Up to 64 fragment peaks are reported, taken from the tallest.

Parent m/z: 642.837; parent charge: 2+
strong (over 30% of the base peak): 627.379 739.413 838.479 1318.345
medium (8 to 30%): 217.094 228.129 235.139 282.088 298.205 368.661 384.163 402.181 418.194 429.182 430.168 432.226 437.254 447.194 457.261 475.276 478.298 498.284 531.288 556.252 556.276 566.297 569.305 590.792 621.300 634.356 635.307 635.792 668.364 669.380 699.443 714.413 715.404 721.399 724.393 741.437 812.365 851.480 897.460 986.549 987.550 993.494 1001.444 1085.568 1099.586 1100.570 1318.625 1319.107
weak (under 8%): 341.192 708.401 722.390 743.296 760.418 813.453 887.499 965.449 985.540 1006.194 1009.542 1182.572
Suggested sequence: NANFVAVLDHGK
Reliability: 99%
Modifications: none
Observed mass: 1283.659 Da
Order not shown by the fragments: N1-A2, L8-D9, H10-K12
Explained peaks:
739.413	y(7)
838.479	y(8)
668.364	y(6)
447.194	b(4)
569.305	y(5)
432.226	internal-ANFV
430.168	b(4)-NH3
1099.586	y(10)
721.399	y(7)-H2O
429.182	b(4)-H2O
722.390	y(7)-NH3
985.540	y(9)
341.192	y(3)

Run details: The sample material stems from Mus musculus. Sample details: material: sperm from caudal epididymis; time: 8 weeks old; multiplexed genotypes: Tmem232 knockout and wild type. Enzyme: trypsin. The peptides were measured on timsTOF Pro. The peak lists were processed by MaxQuant, which moves fragments of known charge to their 1+ m/z.